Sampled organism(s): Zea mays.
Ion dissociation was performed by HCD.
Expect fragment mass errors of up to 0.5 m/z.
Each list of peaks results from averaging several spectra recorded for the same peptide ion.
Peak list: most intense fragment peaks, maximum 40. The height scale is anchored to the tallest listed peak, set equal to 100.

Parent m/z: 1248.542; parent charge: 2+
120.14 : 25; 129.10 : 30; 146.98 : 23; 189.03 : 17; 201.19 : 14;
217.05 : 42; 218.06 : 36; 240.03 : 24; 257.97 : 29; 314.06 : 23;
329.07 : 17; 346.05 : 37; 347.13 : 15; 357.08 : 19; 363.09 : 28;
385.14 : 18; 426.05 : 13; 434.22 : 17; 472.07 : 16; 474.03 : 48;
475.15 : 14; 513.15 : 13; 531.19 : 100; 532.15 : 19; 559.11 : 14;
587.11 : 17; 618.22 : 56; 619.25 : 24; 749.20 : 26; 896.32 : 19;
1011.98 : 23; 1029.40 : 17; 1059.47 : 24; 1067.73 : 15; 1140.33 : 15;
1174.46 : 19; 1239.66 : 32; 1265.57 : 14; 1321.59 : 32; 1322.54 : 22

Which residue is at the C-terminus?
Residue: lysine (K).

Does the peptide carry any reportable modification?
Nope.

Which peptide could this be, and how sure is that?
* SEEQIDEDTKFDYFMSPSEAK, very strong, 99%

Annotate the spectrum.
{"531.19": "y5", "618.22": "y6", "474.03": "b4", "217.05": "b2", "346.05": "b3", "1239.66": "parent-H2O++", "1321.59": "y11", "129.10": "y1-H2O", "749.20": "y7", "120.14": "Imm-F", "619.25": "y6 isotope", "1059.47": "y9", "146.98": "y1", "1011.98": "y17++", "1322.54": "b11", "896.32": "y8", "1174.46": "y10", "532.15": "y5 isotope", "329.07": "y3-H2O or b3-NH3", "587.11": "b5", "189.03": "a2", "434.22": "y4", "1029.40": "b9-H2O", "1140.33": "y19++ or b19++", "347.13": "y3", "475.15": "b4 isotope", "559.11": "a5", "513.15": "y5-H2O"}

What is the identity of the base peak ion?
The peak at m/z 531.19 is y5: the last 5 residues (PSEAK), charge 1+.

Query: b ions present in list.
b2, b3, b4, b5 and b11.

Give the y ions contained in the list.
y1, y3, y4, y5, y6, y7, y8, y9, y10, y11 and y17.

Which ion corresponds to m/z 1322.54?
m/z 1322.54 is identified as b11, representing the first 11 residues (SEEQIDEDTKF), charge 1+.